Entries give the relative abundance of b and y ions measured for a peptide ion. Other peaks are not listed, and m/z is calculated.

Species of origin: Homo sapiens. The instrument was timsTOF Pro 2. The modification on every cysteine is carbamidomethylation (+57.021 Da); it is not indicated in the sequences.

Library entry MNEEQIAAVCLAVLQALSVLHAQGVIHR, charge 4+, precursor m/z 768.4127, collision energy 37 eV
312.178 38 y2+
375.133 19 b3+
425.262 66 y3+
459.257 82 y8++
504.176 30 b4+
515.799 40 y9++
565.333 50 y10++
581.352 100 y5+
608.849 96 y11++
632.234 44 b5+
665.391 8 y12++
700.910 53 y13++
709.410 34 y6+
745.319 53 b6+
764.939 70 y14++
780.448 62 y7+
816.356 28 b7+
821.481 75 y15++
871.015 40 y16++
887.393 70 b8+
906.534 57 y17++
917.506 18 y8+
963.076 94 y18++
986.461 72 b9+
1030.590 51 y9+
1043.091 38 y19++
1129.659 29 y10+
1146.492 8 b10+
1216.691 10 y11+
1220.204 44 y23++
1259.576 28 b11+
1329.775 8 y12+
1400.812 17 y13+
1528.871 37 y14+

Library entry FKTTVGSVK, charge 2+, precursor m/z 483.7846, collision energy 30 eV
276.171 27 b2+
390.235 97 y4+
489.303 77 y5+
577.334 32 b5+
590.351 95 y6+
634.356 71 b6+
691.398 100 y7+
721.388 34 b7+
819.493 15 y8+

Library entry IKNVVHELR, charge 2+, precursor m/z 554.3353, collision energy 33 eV
288.203 36 y2+
356.229 24 b3+
417.246 36 y3+
455.298 6 b4+
554.305 55 y4+
554.366 38 b5+
653.373 92 y5+
691.425 7 b6+
752.441 25 y6+
866.484 100 y7+
994.579 17 y8+

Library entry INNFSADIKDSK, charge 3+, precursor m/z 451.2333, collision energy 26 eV
234.145 32 y2+
349.172 100 y3+
432.227 56 y8++
477.267 24 y4+
505.761 38 y9++
590.351 11 y5+
619.804 61 y11++
776.415 66 y7+
863.447 47 y8+
1010.515 59 y9+

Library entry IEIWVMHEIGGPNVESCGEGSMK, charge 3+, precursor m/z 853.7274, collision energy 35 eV
243.134 63 b2+
356.218 32 b3+
422.207 57 y4+
542.297 49 b4+
551.249 12 y5+
608.271 22 y6+
633.321 31 b11++
641.366 35 b5+
647.774 72 y12++
676.284 34 y13++
681.847 81 b12++
704.795 43 y14++
738.869 53 b13++
768.302 89 y7+
788.403 21 b14++
852.924 100 b15++
855.333 44 y8+
909.465 33 b7+
984.376 67 y9+
1009.442 43 y19++
1038.508 11 b8+
1083.445 40 y10+
1097.998 58 b20++
1102.482 11 y20++
1151.592 32 b9+
1159.024 11 y21++
1197.487 21 y11+
1208.613 27 b10+
1223.545 23 y22++
1265.635 12 b11+
1351.562 14 y13+
1408.583 14 y14+
1575.799 11 b14+
1650.710 11 y16+

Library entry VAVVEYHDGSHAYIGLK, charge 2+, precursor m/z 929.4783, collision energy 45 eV
270.181 50 b3+
317.218 100 y3+
369.250 87 b4+
430.302 46 y4+
498.292 53 b5+
593.366 39 y5+
661.356 53 b6+
664.403 25 y6+
798.414 29 b7+
801.462 20 y7+
888.494 9 y8+
913.441 23 b8+
945.515 25 y9+
970.463 26 b9+
1057.495 30 b10+
1060.542 55 y10+
1194.554 39 b11+
1197.601 61 y11+
1265.591 39 b12+
1360.664 44 y12+
1428.654 19 b13+
1489.707 44 y13+
1541.738 23 b14+
1588.775 13 y14+
1598.760 47 b15+

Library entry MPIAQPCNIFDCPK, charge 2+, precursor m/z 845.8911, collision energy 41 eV
229.101 29 b2+
244.166 6 y2+
342.185 100 b3+
404.196 42 y3+
413.222 63 b4+
519.223 13 y4+
541.280 66 b5+
638.333 12 b6+
666.292 31 y5+
779.376 12 y6+
798.364 22 b7+
893.419 22 y7+
1053.449 15 y8+
1150.502 69 y9+
1278.561 15 y10+
1287.586 6 b11+
1349.598 6 y11+
1462.682 5 y12+
1559.734 17 y13+

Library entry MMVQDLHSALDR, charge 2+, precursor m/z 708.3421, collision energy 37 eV
263.088 37 b2+
362.157 59 b3+
403.230 31 y3+
474.267 36 y4+
561.299 62 y5+
605.242 11 b5+
698.358 60 y6+
811.442 20 y7+
855.385 10 b7+
926.469 100 y8+
1054.528 37 y9+
1153.596 73 y10+
1241.565 28 b11+
1284.636 23 y11+

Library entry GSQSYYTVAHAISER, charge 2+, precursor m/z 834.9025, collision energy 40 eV
360.151 55 b4+
391.194 12 y3+
504.278 39 y4+
523.215 60 b5+
575.315 55 y5+
686.278 48 b6+
712.374 73 y6+
783.411 79 y7+
787.326 51 b7+
882.479 43 y8+
886.394 100 b8+
957.431 12 b9+
983.527 11 y9+
1094.490 32 b10+
1146.590 30 y10+
1165.527 37 b11+
1278.611 33 b12+
1309.654 56 y11+
1396.686 47 y12+

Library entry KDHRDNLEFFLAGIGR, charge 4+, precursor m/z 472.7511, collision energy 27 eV
402.246 48 y4+
473.283 100 y5+
504.746 74 b8++
578.281 28 b9++
586.367 49 y6+
651.815 12 b10++
652.316 31 b5+
733.436 26 y7+
766.359 32 b6+
880.447 13 y15++
1008.486 33 b8+

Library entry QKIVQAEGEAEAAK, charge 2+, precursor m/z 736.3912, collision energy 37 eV
218.150 42 y2+
289.187 52 y3+
370.245 100 b3+
418.230 36 y4+
469.313 37 b4+
489.267 63 y5+
597.372 30 b5+
618.309 26 y6+
668.409 19 b6+
675.331 80 y7+
797.452 6 b7+
804.373 40 y8+
875.411 68 y9+
983.516 15 b9+
1003.469 37 y10+
1054.553 13 b10+
1102.537 75 y11+
1215.622 51 y12+
1254.632 18 b12+
1325.670 5 b13+

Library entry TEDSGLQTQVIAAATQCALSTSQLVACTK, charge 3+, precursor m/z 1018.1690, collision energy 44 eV
408.191 21 y3+
479.228 100 y4+
578.297 55 y5+
603.262 7 b6+
691.381 42 y6+
731.321 30 b7+
819.439 26 y7+
832.368 15 b8+
834.408 53 y15++
906.471 36 y8+
940.964 7 y18++
960.427 7 b9+
1007.519 18 y9+
1059.495 7 b10+
1094.551 15 y10+
1172.579 33 b11+
1207.635 23 y11+
1243.616 26 b12+
1278.672 16 y12+
1314.654 24 b13+
1385.691 27 b14+
1438.703 7 y13+
1566.761 7 y14+
1614.797 15 b16+

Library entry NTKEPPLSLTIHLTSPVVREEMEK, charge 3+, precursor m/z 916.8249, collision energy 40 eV
344.193 58 b3+
411.195 100 y6++
473.235 36 b4+
709.371 30 y12++
985.025 42 y17++
1116.572 13 y9+
1138.620 51 y20++
1203.141 17 y21++
1267.188 16 y22++
1304.651 50 y11+
1554.794 30 y13+